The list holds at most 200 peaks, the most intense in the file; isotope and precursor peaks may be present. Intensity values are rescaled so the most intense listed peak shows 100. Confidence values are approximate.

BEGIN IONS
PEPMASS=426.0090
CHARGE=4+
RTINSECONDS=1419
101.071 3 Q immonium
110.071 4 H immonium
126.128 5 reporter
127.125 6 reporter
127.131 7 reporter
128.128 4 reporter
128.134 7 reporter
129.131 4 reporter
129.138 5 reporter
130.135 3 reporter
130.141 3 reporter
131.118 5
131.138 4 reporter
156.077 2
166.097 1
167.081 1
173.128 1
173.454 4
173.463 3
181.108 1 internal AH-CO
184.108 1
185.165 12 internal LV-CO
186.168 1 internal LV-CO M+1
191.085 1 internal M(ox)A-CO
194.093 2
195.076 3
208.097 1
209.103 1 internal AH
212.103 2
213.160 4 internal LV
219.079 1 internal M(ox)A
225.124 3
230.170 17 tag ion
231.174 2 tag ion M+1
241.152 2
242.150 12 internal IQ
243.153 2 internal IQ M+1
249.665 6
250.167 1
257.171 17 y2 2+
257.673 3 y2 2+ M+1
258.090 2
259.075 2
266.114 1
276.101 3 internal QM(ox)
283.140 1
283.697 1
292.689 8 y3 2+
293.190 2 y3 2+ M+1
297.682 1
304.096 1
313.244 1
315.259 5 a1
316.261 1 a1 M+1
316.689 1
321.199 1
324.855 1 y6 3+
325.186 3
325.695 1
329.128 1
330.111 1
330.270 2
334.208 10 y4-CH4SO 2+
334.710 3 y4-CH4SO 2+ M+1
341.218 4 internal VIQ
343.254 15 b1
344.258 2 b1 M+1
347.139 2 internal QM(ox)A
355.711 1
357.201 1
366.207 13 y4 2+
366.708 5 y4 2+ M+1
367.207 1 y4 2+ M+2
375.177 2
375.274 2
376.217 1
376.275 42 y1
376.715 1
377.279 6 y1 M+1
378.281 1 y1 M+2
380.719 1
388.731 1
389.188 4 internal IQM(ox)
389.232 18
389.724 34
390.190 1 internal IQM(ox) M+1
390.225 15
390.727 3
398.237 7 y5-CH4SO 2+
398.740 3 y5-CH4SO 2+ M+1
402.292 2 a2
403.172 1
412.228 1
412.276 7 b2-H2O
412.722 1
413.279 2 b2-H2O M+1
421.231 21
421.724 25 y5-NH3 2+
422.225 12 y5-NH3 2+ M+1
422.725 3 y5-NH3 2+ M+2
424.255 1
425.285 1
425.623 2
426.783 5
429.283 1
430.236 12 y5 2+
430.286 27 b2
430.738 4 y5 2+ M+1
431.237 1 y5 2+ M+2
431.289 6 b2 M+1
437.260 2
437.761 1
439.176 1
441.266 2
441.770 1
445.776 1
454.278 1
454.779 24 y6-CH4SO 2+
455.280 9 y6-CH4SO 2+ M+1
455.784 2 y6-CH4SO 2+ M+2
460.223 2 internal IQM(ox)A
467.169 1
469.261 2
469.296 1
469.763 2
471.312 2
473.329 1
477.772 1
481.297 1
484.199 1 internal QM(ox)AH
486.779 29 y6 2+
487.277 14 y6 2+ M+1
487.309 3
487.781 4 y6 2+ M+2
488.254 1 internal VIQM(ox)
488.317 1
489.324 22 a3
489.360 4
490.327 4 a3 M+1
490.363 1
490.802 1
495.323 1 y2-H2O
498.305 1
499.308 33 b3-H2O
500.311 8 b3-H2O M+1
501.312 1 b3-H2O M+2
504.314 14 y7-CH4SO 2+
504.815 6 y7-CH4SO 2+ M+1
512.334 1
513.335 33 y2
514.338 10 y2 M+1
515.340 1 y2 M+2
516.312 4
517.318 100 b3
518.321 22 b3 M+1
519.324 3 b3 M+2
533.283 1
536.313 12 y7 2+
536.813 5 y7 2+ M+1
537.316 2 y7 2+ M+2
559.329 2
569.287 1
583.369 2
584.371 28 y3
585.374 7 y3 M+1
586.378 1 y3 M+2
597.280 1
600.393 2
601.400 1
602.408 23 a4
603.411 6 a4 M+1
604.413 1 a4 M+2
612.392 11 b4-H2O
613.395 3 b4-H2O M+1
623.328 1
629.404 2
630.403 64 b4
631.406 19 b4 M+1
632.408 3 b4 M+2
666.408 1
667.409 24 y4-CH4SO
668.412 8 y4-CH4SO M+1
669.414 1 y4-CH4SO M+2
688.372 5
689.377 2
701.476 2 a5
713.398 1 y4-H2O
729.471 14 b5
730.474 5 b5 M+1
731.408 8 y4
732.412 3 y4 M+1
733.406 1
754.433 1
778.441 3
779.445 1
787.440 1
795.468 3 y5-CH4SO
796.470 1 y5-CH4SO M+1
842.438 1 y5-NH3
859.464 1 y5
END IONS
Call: (tmt)-LSSLVIQM(ox)AHK(tmt), 99%
PTMs: a TMT 6/10/11-plex tag on the N-terminus, oxidation on M8 and a TMT 6/10/11-plex tag on K11
Formula: C70[13C]8H135N17[15N]2O20S
Theoretical neutral mass: 1700.0061 Da
Precursor mass error: +0.5 ppm
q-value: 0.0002
Protein match: A-kinase anchor protein 4 (AKAP4, Q5JQC9)
Residues: 224-234
Organism: Homo sapiens
Stretches of unproven order: none

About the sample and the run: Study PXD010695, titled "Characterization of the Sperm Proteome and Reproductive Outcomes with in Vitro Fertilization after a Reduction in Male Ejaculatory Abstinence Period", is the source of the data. This sample is of Homo sapiens origin. Experimental condition: material: sperm from semen; clinical group: normal. The protease used was trypsin. Instrument used: Orbitrap Fusion. Fragmentation used: HCD.